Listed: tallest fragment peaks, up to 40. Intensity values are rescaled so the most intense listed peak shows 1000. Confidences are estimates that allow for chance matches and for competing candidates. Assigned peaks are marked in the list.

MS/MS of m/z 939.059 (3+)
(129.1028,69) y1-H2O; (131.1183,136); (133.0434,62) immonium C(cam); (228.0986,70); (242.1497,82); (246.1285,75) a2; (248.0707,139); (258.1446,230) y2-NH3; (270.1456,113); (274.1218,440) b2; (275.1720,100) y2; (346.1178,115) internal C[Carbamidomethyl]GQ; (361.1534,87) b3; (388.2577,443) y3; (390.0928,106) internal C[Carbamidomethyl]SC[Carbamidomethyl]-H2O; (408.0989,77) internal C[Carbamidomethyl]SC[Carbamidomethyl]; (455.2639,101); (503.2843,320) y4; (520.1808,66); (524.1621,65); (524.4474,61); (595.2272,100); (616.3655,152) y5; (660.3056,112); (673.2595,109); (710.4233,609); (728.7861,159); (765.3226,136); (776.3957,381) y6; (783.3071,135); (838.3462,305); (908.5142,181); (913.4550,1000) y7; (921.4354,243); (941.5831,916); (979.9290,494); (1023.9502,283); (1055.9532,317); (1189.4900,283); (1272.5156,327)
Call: IC[Carbamidomethyl]SC[Carbamidomethyl]GQSGLLENC[Carbamidomethyl]M[Oxidation]EM[Oxidation]HC[Carbamidomethyl]IDLQK
Posterior probability: 90%
Runners-up: none
Mods: carbamidomethylation on C2, carbamidomethylation on C4, carbamidomethylation on C13, oxidation on M14, oxidation on M16 and carbamidomethylation on C18 | Molecular formula: C110H183N33O41S6 | Calculated monoisotopic mass: 2814.1574 Da | Matched intensity: 40% | Bond coverage: 8 of 22 | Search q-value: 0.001

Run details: The proteins were cleaved with trypsin.